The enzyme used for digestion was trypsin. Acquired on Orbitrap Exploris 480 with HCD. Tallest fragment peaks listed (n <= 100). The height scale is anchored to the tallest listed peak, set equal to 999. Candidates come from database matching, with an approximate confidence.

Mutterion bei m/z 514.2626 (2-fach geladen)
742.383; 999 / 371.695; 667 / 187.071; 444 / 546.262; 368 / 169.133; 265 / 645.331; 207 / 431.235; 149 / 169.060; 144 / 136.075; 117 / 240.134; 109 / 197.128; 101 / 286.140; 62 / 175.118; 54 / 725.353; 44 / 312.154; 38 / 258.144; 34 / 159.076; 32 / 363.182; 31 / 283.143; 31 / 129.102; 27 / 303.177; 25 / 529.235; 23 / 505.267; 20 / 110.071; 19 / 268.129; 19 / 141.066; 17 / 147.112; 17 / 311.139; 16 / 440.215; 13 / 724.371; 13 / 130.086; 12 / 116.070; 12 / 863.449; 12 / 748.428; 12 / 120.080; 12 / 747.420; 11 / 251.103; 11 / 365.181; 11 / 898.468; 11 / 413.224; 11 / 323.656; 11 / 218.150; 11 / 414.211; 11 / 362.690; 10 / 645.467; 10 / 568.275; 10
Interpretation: EGVPVDQQR
Estimated probability: 0.99
Elemental formula: C42H70N14O16 | Mass error: +1.2 ppm | Matched intensity: 88% | Bonds covered: 8 of 8 | Order taken from the database: none
Peak assignments:
175.12 → y1
303.18 → y2
431.24 → y3
546.26 → y4
645.33 → y5
742.38 → y6
371.70 → y6++
898.47 → y8
187.07 → b2
286.14 → b3
413.22 → y3-H2O
414.21 → y3-NH3
529.24 → y4-NH3
724.37 → y6-H2O
362.69 → y6-H2O++
363.18 → y6-NH3++
169.06 → b2-H2O
268.13 → b3-H2O
365.18 → b4-H2O
159.08 → a2
258.14 → a3
169.13 → VP-CO internal
197.13 → VP internal
312.15 → PVD internal
440.22 → PVDQ internal
568.28 → PVDQQ internal